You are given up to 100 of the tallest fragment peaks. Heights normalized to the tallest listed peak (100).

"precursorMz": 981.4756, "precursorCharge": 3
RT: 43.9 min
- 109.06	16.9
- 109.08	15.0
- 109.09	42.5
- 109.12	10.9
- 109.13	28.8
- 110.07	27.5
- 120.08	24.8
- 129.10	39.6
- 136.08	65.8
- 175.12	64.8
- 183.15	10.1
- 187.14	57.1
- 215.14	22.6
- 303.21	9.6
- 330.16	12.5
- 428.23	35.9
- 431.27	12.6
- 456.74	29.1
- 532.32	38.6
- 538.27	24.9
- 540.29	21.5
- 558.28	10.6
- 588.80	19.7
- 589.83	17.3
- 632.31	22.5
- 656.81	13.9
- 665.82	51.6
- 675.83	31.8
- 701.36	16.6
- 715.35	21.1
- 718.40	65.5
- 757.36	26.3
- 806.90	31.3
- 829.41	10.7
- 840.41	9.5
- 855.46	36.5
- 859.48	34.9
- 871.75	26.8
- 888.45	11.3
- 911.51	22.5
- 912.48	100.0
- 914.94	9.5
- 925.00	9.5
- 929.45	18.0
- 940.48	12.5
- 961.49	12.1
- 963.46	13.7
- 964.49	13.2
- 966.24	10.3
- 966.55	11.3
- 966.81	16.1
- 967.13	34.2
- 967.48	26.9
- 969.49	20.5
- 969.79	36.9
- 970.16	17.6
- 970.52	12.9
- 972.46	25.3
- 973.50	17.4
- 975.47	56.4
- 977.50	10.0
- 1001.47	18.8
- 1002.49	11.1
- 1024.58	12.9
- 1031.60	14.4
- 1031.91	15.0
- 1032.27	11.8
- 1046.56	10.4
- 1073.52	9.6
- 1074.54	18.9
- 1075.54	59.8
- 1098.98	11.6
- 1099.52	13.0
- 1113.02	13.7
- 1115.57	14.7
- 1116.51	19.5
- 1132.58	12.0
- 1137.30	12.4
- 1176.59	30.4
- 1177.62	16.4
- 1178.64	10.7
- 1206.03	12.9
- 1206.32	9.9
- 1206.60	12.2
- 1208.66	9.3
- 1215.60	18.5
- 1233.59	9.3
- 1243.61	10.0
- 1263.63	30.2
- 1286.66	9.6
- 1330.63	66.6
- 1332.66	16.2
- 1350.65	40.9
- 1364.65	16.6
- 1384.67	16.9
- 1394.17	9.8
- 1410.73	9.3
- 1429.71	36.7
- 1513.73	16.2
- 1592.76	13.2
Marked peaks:
ion	m/z
immonium H	110.07
immonium Y	136.08
y_1	175.12
a_2	187.14
b_2	215.14
y_2	303.21
b_3	330.16
y_6^2	428.23
y_3	431.27
y_7^2	456.74
y_4	532.32
y_8^2	538.27
y_9^2	588.80
y_10^2	632.31
b_11-H2O^2	656.81
b_11^2	665.82
y_11^2	675.83
b_12^2	715.35
y_5	718.40
y_12^2	757.36
y_13^2	806.90
b_14^2	840.41
y_6	855.46
y_21^3	871.75
y_7	912.48
y_15^2	914.94
precursor-H2O^3	975.47
b_8	1001.47
y_8	1075.54
b_19^2	1113.02
y_9	1176.59
b_20^2	1206.03
b_10	1215.60
y_20-H2O^2	1233.59
y_10	1263.63
b_11	1330.63
y_11-H2O	1332.66
y_11	1350.65
y_22^2	1364.65
b_12	1429.71
y_12	1513.73
b_13	1592.76
Top hit: TIDEWAREITDVYSSTYGHWTQKR (firm)
Molecular formula: C131H192N36O42 | Theoretical neutral mass: 2941.3995 Da | Precursor error: +1.9 ppm | Protein match: DUF3313 domain-containing protein (Amuc_2147, B2UPS7) | Protein's organism: Akkermansia muciniphila | Stretches of unproven order: T1-I2, E4-E8

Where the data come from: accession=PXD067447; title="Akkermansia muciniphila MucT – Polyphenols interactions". Taxonomy: Akkermansia muciniphila ATCC BAA-835. Protease for the digest: trypsin. Recorded with HCD fragmentation (instrument: Orbitrap Exploris 480).